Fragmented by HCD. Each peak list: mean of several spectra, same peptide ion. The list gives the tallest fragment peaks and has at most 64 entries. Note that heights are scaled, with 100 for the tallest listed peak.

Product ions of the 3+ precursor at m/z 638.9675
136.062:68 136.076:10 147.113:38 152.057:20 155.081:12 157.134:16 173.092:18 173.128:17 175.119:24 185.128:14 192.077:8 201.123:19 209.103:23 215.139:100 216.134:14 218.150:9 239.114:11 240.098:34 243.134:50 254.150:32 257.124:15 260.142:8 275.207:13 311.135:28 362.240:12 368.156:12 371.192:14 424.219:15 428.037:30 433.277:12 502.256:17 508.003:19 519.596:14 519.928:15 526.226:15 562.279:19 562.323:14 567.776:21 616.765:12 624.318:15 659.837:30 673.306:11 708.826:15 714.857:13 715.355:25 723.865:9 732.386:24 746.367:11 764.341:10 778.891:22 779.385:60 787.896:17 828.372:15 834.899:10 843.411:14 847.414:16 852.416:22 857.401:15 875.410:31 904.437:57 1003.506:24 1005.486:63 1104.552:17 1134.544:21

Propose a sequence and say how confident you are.
LEQQALMKES(+79.97)DEASKK (confidence 99%)

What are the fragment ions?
{"a2": 215.14, "b2": 243.13, "y1": 147.11, "y8-H3PO4": 875.41, "y12-H3PO4++": 659.84, "y9-H3PO4": 1003.51, "y15-H3PO4++": 852.42, "y10-H3PO4": 1134.54, "y10-H3PO4++": 567.78, "y9-H3PO4++": 502.26, "y14-H3PO4++": 787.90, "y12++": 708.83, "y11-H3PO4++": 624.32, "y14-NH3++": 828.37, "b3": 371.19, "y5": 562.32, "y2": 275.21, "y4": 433.28, "y3": 362.24, "y10++": 616.77, "y7-H3PO4": 746.37, "y11++": 673.31, "y13-NH3++": 764.34, "y13-H3PO4++": 723.87}

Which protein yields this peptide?
Chaperone protein ClpB (clpB, P63284), residues 424 to 439.